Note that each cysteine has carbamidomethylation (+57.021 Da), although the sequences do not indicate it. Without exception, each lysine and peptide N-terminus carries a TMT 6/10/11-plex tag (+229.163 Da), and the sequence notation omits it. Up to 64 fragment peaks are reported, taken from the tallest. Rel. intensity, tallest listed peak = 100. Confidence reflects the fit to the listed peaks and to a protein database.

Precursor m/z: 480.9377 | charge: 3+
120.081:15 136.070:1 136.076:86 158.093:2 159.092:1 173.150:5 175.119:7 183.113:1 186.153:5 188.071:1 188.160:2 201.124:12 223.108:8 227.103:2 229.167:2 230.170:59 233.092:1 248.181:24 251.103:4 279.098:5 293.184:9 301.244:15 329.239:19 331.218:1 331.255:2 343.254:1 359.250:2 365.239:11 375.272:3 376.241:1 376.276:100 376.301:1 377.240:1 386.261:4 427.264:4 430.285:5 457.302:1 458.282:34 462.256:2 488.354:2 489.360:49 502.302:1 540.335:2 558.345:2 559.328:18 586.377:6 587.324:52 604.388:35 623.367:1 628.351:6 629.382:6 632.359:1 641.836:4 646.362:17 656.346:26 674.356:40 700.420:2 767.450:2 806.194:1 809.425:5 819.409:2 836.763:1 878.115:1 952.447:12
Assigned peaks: 376.276 (y1), 489.360 (y2), 604.388 (y3), 767.450 (y4), 329.239 (b1), 458.282 (b2), 587.324 (b3), 674.356 (b4), 952.447 (b6), 359.250 (y1-NH3), 586.377 (y3-H2O), 656.346 (b4-H2O), 819.409 (b5-H2O), 301.244 (a1), 430.285 (a2), 559.328 (a3), 646.362 (a4), 223.108 (int. SY-CO), 233.092 (int. SY-H2O), 251.103 (int. SY), 279.098 (int. YD), 136.076 (Y immonium), 230.170 (whole tag)
ID: VEESYDLK (confidence 98%)
Modified residues: only the fixed ones | Precursor error: -0.1 ppm | Explained intensity: 79% | Bond coverage: 7 of 7 | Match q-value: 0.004 | Protein's organism: Homo sapiens | Residues whose order the peaks leave open: none

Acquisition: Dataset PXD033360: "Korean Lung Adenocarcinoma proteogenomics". Sample origin: Homo sapiens. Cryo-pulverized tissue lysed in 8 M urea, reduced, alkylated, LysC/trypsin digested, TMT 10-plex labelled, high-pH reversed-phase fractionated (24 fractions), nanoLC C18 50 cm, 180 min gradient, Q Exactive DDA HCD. Sample details: material: lung tissue; clinical group: never-smoker lung adenocarcinoma without EGFR or ALK alteration; extract: tryptic peptides, high-pH reversed-phase fraction, global proteome; fraction: 23. Peptides were produced with trypsin as the protease. The instrument was Q Exactive, and the fragmentation method was HCD.